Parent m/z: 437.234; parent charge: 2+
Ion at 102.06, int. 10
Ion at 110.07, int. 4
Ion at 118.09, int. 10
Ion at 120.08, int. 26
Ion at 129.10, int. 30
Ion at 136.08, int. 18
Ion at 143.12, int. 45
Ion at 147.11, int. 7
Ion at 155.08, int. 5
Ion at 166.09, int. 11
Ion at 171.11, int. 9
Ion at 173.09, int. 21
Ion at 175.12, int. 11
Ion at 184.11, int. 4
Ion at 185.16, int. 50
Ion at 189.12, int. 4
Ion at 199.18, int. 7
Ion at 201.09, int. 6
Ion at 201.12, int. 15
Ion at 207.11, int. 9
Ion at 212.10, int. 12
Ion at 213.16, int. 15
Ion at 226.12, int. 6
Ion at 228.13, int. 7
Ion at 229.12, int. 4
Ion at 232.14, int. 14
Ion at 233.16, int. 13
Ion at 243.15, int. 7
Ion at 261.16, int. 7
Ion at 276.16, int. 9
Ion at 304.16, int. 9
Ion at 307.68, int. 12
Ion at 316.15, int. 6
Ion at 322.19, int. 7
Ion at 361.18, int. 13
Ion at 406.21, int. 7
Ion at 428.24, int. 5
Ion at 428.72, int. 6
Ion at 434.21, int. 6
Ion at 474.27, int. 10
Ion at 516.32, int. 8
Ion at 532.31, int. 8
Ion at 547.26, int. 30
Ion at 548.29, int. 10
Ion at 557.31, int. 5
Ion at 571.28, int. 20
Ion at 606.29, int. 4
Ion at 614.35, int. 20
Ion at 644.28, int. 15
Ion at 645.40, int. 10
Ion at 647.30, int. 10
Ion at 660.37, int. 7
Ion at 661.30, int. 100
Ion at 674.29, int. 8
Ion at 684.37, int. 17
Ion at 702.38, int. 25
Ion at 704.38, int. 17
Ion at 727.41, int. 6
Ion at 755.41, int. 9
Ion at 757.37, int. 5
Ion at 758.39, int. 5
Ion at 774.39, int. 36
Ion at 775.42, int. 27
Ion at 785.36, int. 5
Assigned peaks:
y1	175.12
y2	232.14
y3	361.18
y4	547.26
y5	661.30
y6	774.39
b2	213.16
y5-NH3	644.28
a2	185.16
precursor-NH3++	428.72
imm E	102.06
Likeliest peptide: VLNWEGR
Posterior probability: 99%
Competing matches: none close
PTMs: none | Monoisotopic mass: 872.4505 Da | Share of listed intensity explained: 34% | Backbone bonds with an ion: 6 of 6 | Protein: Transglutaminase domain-containing protein (Celly_1991, F0RDQ2) | Protein positions: 440-446 | Neutral mass: 872.453 Da

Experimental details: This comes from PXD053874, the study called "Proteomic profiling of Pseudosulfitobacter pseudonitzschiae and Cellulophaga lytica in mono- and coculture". The study covers Cellulophaga lytica and Pseudosulfitobacter pseudonitzschiae. The sample: material: cells from agar colonies; medium: RMAR agar (1.2% agar). For digestion, trypsin was used. Mass spectrometer: Orbitrap Exploris 480. Fragmentation method: HCD.